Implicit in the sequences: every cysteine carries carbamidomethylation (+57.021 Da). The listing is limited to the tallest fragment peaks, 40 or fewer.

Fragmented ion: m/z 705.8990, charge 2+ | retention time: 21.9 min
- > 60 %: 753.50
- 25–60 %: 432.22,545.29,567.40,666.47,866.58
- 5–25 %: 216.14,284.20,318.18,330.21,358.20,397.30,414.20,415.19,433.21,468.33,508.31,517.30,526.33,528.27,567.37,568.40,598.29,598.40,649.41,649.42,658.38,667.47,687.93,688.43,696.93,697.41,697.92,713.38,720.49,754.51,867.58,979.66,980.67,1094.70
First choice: NTTDLLSVVAHLK
Est. probability: 99%
Mods: none
Formula: C62H107N17O20
Intensity explained: 78%
Backbone bonds with an ion: 9 of 12
Protein match: Protein transport protein SEC1 (SEC1, P30619)
Species: Saccharomyces cerevisiae
Observed mass: 1409.783 Da
Stretches of unproven order: N1-T2, H11-K13
Fragment annotation: 753.50 [y_7], 432.22 [b_4], 866.58 [y_8], 545.29 [b_5], 567.40 [y_5], 666.47 [y_6], 468.33 [y_4], 397.30 [y_3], 658.38 [b_6], 754.51 [y_7 13C], 867.58 [y_8 13C], 979.66 [y_9], 415.19 [b_4-NH3], 517.30 [a_5], 1094.70 [y_10], 433.21 [b_4 13C], 598.40 [y_11++], 667.47 [y_6 13C], 216.14 [b_2], 414.20 [b_4-H2O], 696.93 [precursor-H2O++], 568.40 [y_5 13C], 980.67 [y_9 13C], 528.27 [b_5-NH3], 649.41 [y_6-NH3]

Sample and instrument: Source species: Saccharomyces cerevisiae. Conditions of this sample: strain: BY4741; material: isolated vacuoles; genotype: vps35 deletion; time: stationary phase. Enzyme used for proteolysis: trypsin. Low-resolution MS/MS; allow 0.5 m/z on fragment masses.